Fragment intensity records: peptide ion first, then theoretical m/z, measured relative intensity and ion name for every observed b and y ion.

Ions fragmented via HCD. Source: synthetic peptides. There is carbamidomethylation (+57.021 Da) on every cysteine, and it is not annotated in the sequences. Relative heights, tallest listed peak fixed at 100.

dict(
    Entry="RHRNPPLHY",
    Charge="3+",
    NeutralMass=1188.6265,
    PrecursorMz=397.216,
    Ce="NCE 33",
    productMz=[182.081,225.638,282.659,294.167,319.140,331.186,379.712,436.254,450.268,504.784,517.270,529.277,564.311,626.330,758.417,871.501],
    I=[22,6,18,4,17,17,51,100,3,18,1,4,7,6,4,6],
    assignment=["y1+","b3++","b4++","b2+","y2+","b5++","b6++","b7++","b3+","b8++","y8++","y4+","b4+","y5+","b6+","b7+"]
)

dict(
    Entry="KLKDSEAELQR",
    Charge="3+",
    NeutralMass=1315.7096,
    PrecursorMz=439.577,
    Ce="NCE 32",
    productMz=[175.119,208.634,242.186,243.158,273.156,286.674,303.178,308.674,351.195,370.281,386.714,416.262,451.235,485.308,538.273,545.304,572.340,594.815,616.341,701.383,745.384,772.420,832.416,901.463,947.443],
    I=[29,5,9,1,1,1,41,2,3,2,3,100,2,3,15,90,3,11,80,8,6,8,10,6,19],
    assignment=["y1+","y3++","b2+","b4++","y4++","b5++","y2+","y5++","b6++","b3+","b7++","y3+","b8++","b4+","y9++","y4+","b5+","y10++","y5+","b6+","y6+","b7+","y7+","b8+","y8+"]
)

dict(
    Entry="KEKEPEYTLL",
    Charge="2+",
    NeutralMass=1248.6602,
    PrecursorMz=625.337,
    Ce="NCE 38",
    productMz=[132.102,245.186,258.145,306.671,371.193,386.240,452.724,503.248,515.282,612.335,735.392,741.378,904.441,992.530,1005.489,1118.573],
    I=[47,100,32,8,12,31,10,13,67,11,11,44,37,10,80,15],
    assignment=["y1+","y2+","b2+","b5++","b6++","b3+","b7++","b8++","b4+","b5+","y6+","b6+","b7+","y8+","b8+","b9+"]
)

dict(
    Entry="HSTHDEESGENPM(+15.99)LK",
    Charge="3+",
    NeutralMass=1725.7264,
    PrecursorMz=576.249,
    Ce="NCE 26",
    productMz=[147.113,225.098,232.106,252.646,260.197,289.620,309.668,326.146,354.141,374.189,402.700,407.232,418.662,446.216,462.178,463.205,490.689,504.285,510.737,575.258,578.232,612.232,618.328,632.772,660.758,701.301,707.274,734.276,747.371,751.825,790.818,795.341,804.392,836.317,891.424,923.349,980.370,1020.467,1109.413,1149.509,1223.456,1264.536],
    I=[7,4,7,1,5,31,2,1,71,1,1,2,100,8,50,9,15,38,2,2,9,36,27,2,3,2,7,8,12,4,5,14,35,11,47,2,2,17,2,5,2,2],
    assignment=["y1+","b2+","b4++","y4++","y2+","b5++","y5++","b3+","b6++","y6++","y7++","y3+","b7++","y8++","b8++","b4+","b9++","y4+","y9++","y10++","b5+","b11++","y5+","y11++","b12++","y12++","b6+","b13++","y6+","y13++","b14++","y14++","y7+","b7+","y8+","b8+","b9+","y9+","b10+","y10+","b11+","y11+"]
)

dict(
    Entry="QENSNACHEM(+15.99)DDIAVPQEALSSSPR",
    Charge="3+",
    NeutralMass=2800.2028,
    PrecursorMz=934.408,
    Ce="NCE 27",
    productMz=[258.108,272.172,359.198,359.204,372.151,446.236,487.749,533.268,536.275,585.809,646.352,666.733,717.389,724.246,780.788,816.307,846.432,865.841,974.490,1071.543,1078.436,1079.481,1170.611,1215.537,1217.431,1241.648,1272.558,1332.458,1354.733,1447.485,1631.606,1730.674],
    I=[3,1,1,1,1,2,1,6,53,5,5,1,6,11,9,19,7,6,3,100,1,1,7,1,1,7,3,1,1,1,2,6],
    assignment=["b2+","y2+","y7++","y3+","b3+","y4+","y9++","y5+","y10++","y11++","y6+","b11++","y7+","b12++","b13++","b14++","y8+","b15++","y9+","y10+","b19++","y19++","y11+","y22++","b10+","y12+","y23++","b11+","y13+","b12+","b14+","b15+"]
)

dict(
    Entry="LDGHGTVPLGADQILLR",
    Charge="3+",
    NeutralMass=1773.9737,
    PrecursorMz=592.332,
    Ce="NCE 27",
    productMz=[175.119,229.118,288.203,321.719,340.672,379.232,389.198,401.287,414.751,423.199,443.261,445.740,474.251,480.220,499.803,509.769,514.371,548.330,567.283,581.268,631.312,642.430,680.336,687.854,744.396,745.428,757.457,777.389,828.494,831.452,885.515,890.473,947.495,998.599,1018.532,1095.652,1133.559,1261.617],
    I=[17,3,19,3,2,5,47,43,2,2,3,6,16,2,2,9,39,44,9,8,11,31,85,6,1,2,50,4,18,11,100,19,13,17,8,4,5,4],
    assignment=["y1+","b2+","y2+","y5++","b7++","y6++","b8++","y3+","y7++","b4+","y8++","b9++","b10++","b5+","y9++","b11++","y4+","y10++","b12++","b6+","b13++","y5+","b7+","b14++","b15++","y14++","y6+","b8+","y7+","y16++","y8+","b9+","b10+","y9+","b11+","y10+","b12+","b13+"]
)

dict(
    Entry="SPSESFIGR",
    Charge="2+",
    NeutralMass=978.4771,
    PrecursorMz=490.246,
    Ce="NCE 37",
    productMz=[175.119,185.092,232.140,272.124,345.224,401.167,446.730,488.199,492.293,579.325,708.367,795.400,805.373,892.452],
    I=[12,31,13,6,11,2,8,1,15,56,30,100,5,4],
    assignment=["y1+","b2+","y2+","b3+","y3+","b4+","y8++","b5+","y4+","y5+","y6+","y7+","b8+","y8+"]
)

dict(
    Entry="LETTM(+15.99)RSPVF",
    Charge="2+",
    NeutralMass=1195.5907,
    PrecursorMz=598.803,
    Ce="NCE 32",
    productMz=[166.086,243.134,265.155,344.182,362.207,374.687,418.203,427.215,466.729,516.263,605.341,748.366,752.376,835.398,853.424,954.471,1031.519,1083.514],
    I=[34,86,4,9,13,3,26,4,11,4,12,7,22,39,31,100,17,23],
    assignment=["y1+","b2+","y2+","b3+","y3+","b6++","b7++","y7++","b8++","b9++","y5+","b6+","y6+","b7+","y7+","y8+","b9+","y9+"]
)

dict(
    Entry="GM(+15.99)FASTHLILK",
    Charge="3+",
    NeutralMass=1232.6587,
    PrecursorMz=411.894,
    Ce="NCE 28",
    productMz=[147.113,187.144,205.064,260.197,312.216,362.739,373.281,406.255,441.774,486.365,515.308,623.424,724.472,811.504,882.541],
    I=[100,6,41,37,14,8,15,32,25,18,40,13,16,41,15],
    assignment=["y1+","y3++","b2+","y2+","y5++","y6++","y3+","y7++","y8++","y4+","y9++","y5+","y6+","y7+","y8+"]
)